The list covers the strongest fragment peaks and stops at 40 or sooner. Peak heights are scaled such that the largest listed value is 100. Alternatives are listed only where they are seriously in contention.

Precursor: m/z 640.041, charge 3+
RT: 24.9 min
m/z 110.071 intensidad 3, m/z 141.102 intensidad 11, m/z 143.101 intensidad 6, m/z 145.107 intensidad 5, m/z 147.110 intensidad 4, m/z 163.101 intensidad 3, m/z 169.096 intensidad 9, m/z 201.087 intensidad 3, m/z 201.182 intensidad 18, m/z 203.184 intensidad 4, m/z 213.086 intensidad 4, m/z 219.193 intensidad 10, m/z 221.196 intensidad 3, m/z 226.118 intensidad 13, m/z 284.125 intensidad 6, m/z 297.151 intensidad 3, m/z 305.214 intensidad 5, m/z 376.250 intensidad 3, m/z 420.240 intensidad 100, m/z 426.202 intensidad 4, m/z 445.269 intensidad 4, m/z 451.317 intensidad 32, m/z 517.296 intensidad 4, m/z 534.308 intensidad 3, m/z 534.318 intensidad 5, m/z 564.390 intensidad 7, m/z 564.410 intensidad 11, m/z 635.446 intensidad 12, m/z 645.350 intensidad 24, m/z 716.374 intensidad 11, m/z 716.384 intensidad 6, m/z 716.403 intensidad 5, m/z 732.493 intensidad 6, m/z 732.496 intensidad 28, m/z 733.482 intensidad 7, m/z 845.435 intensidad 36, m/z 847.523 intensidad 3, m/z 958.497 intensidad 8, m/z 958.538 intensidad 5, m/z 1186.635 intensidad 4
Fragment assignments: 141.102 (int. PA-28); 169.096 (int. PA); 201.087 (int. AE); 213.086 (int. DP); 226.118 (int. PQ); 284.125 (int. DPA); 305.214 (tag ion); 420.240 (b1); 426.202 (int. PQAE); 451.317 (y1); 517.296 (b2); 564.410 (y2); 635.446 (y3); 645.350 (b3); 716.384 (b4); 732.493 (y4); 845.435 (b5); 847.523 (y5); 958.497 (b6); 1186.635 (b8)
Peptide call: (+304.21)-DPQAELIDPAIK(+304.21)
Probability: 0.50
Not ruled out: (+304.21)-DPQAELLDPALK(+304.21) [0.50]

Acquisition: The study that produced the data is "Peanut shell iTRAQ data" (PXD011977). The sample was prepared from Arachis hypogaea. Sample conditions: run type: fraction series; material: shell; extract: high-pH reversed-phase peptide fraction; itraq channels: mixed treatment conditions. Enzymatic digestion was performed using trypsin. The data come from TripleTOF 5600.